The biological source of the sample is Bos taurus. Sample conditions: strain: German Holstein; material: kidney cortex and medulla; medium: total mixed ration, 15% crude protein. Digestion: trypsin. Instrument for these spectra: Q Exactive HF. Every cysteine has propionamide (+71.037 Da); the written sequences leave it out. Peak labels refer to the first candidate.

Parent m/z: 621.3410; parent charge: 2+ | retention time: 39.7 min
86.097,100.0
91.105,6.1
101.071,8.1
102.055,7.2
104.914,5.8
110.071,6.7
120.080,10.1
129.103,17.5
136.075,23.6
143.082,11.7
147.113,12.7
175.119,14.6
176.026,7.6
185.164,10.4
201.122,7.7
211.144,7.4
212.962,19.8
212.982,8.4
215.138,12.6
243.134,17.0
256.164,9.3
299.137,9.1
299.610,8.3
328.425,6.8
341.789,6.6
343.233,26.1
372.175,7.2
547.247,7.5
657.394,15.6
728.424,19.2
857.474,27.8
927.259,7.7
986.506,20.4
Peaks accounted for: imm. L/I 86.097 | imm. E 102.055 | y1-H2O 129.103 | b2 143.082 | y1 147.113 | internal LP 211.144 | internal LE-CO 215.138 | internal LE 243.134 | b3 256.164 | y3 343.233 | internal LEE 372.175 | y6 657.394 | y7 728.424 | y8 857.474 | y9 986.506
Suggested sequence: AALEEASNLPVK [99%]
Mods: none
Formula: C54H92N14O19
Monoisotopic mass: 1240.6663 Da
Matched intensity: 64%
Bond coverage: 7 of 11
From protein: Glutamyl aminopeptidase (ENPEP, Q32LQ0)
Location: 523-534
Neutral mass: 1240.667 Da
Peptide ends: one end was not made by the enzyme
Order taken from the database: S7-L9, P10-V11